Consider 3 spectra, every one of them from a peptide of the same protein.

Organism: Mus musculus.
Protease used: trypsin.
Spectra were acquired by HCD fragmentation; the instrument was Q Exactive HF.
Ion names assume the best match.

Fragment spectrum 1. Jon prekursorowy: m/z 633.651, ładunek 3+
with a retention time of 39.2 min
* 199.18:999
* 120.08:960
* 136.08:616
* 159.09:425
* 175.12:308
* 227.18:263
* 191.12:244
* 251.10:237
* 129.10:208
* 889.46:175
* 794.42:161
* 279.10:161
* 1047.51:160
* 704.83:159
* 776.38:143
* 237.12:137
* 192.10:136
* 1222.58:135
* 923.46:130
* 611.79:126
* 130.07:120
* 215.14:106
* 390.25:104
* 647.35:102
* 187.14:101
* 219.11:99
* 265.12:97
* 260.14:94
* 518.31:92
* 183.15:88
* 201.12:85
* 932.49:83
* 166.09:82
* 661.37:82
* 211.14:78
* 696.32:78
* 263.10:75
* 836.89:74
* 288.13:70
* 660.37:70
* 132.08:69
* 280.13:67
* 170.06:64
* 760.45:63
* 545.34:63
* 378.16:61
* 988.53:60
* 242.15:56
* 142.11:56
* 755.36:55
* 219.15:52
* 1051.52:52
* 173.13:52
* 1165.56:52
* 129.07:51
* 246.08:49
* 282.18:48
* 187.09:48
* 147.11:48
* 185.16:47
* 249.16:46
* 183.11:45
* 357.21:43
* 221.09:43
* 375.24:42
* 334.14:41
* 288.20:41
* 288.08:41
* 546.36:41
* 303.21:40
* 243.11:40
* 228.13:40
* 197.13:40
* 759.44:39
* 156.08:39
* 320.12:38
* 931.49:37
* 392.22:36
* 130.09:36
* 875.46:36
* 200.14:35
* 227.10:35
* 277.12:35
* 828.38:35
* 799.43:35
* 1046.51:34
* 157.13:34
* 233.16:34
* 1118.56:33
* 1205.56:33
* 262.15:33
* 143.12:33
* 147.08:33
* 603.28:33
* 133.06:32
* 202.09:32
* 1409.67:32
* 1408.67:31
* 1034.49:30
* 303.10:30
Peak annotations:
m/z 199.18: a2+
m/z 120.08: imm(F)
m/z 136.08: imm(Y)
m/z 159.09: imm(W)
m/z 175.12: y1+
m/z 227.18: b2+
m/z 794.42: y6+
m/z 704.83: y11++
m/z 237.12: internal-YT-CO
m/z 1222.58: y10+
m/z 923.46: y7+
m/z 611.79: y10++
m/z 647.35: y5+
m/z 265.12: internal-YT
m/z 260.14: internal-TW-CO
m/z 696.32: y11-NH3++
m/z 836.89: y13++
m/z 288.13: internal-TW
m/z 755.36: y12++
m/z 1051.52: y8+
m/z 1165.56: y9+
m/z 303.21: y2+
m/z 243.11: internal-NQ
m/z 277.12: internal-EF
m/z 828.38: y13-NH3++
m/z 1205.56: y10-NH3+
m/z 603.28: y10-NH3++
m/z 1034.49: y8-NH3+
Top hit: LIYTWGNQEFEQSKR 0.99

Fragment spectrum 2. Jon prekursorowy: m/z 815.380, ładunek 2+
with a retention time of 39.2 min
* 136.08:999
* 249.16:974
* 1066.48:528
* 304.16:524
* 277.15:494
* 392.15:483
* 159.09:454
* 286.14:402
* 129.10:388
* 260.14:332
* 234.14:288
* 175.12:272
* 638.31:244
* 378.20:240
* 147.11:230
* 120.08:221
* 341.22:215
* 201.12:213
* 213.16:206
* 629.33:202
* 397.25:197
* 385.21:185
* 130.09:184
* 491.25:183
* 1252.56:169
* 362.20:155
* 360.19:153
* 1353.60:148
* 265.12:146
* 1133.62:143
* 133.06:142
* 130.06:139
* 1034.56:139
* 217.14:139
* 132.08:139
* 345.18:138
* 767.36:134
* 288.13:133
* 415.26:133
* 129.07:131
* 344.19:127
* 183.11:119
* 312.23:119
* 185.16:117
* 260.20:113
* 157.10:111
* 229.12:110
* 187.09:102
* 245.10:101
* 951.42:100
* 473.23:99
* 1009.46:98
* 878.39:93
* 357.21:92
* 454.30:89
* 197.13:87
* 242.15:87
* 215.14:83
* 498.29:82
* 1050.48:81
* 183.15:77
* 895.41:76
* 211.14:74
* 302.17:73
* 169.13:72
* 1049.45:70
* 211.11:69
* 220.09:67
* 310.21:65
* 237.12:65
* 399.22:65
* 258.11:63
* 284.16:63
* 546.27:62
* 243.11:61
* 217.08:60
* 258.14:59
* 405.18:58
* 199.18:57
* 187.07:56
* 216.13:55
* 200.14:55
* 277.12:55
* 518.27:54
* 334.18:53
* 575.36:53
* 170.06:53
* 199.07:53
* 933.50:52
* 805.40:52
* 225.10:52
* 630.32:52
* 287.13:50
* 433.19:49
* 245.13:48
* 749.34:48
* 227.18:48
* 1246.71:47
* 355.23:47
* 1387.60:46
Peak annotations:
m/z 136.08: imm(Y)
m/z 249.16: a2+
m/z 1066.48: y9+
m/z 277.15: b2+
m/z 159.09: imm(W)
m/z 129.10: y1-H2O+
m/z 260.14: internal-TW-CO
m/z 234.14: y2+
m/z 638.31: y5+
m/z 378.20: b3+
m/z 147.11: y1+
m/z 120.08: imm(F)
m/z 130.09: y1-NH3+
m/z 491.25: y4+
m/z 1252.56: y10+
m/z 362.20: y3+
m/z 360.19: b3-H2O+
m/z 1353.60: y11+
m/z 265.12: internal-YT
m/z 345.18: y3-NH3+
m/z 767.36: y6+
m/z 288.13: internal-TW
m/z 344.19: y3-H2O+
m/z 473.23: y4-H2O+
m/z 1009.46: y8+
m/z 878.39: y7-NH3+
m/z 895.41: y7+
m/z 1049.45: y9-NH3+
m/z 237.12: internal-YT-CO
m/z 258.11: internal-QE
m/z 546.27: b4-H2O+
m/z 243.11: internal-NQ
m/z 216.13: y2-H2O+
m/z 277.12: internal-EF
Top hit: IYTWGNQEFEQSK 0.99

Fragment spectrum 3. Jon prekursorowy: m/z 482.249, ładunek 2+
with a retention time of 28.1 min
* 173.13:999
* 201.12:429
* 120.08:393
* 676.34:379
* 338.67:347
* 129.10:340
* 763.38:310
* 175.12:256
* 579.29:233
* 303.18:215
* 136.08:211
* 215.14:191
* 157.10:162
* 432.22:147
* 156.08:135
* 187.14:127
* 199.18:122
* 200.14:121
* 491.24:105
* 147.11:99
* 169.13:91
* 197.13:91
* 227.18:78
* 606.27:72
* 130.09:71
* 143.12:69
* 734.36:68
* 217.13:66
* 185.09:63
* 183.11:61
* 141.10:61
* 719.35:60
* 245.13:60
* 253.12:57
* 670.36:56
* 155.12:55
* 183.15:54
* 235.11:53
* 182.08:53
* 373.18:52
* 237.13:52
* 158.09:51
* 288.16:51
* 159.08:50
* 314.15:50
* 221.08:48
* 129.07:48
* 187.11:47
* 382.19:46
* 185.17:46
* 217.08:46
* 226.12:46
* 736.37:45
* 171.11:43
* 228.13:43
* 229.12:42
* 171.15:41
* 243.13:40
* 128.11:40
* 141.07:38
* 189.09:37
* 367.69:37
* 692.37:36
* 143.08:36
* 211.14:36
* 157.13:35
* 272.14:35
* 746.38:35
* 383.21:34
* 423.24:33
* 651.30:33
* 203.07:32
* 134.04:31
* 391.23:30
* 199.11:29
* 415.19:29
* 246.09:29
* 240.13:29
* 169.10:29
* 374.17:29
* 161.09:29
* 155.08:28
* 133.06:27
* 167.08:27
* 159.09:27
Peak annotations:
m/z 173.13: a2+
m/z 201.12: b2+
m/z 120.08: imm(F)
m/z 676.34: y5+
m/z 338.67: y5++
m/z 763.38: y6+
m/z 175.12: y1+
m/z 579.29: y4+
m/z 303.18: y2+
m/z 157.10: internal-SP-CO
m/z 432.22: y3+
m/z 217.13: internal-PF-CO
m/z 185.09: internal-SP
m/z 183.11: b2-H2O+
m/z 245.13: internal-PF
m/z 373.18: y6-H2O++
m/z 158.09: y1-NH3+
m/z 288.16: b3+
m/z 382.19: y6++
m/z 415.19: y3-NH3+
m/z 167.08: internal-SP-H2O
Top hit: SLSPFEQR 0.99

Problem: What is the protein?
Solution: Cytochrome b-c1 complex subunit 8 (Uqcrq, Q9CQ69).

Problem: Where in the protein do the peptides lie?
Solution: SLSPFEQR (18-25), LIYTWGNQEFEQSKR (58-72), IYTWGNQEFEQSK (59-71).

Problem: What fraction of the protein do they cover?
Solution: Sequence coverage: 23/82 residues, 28%.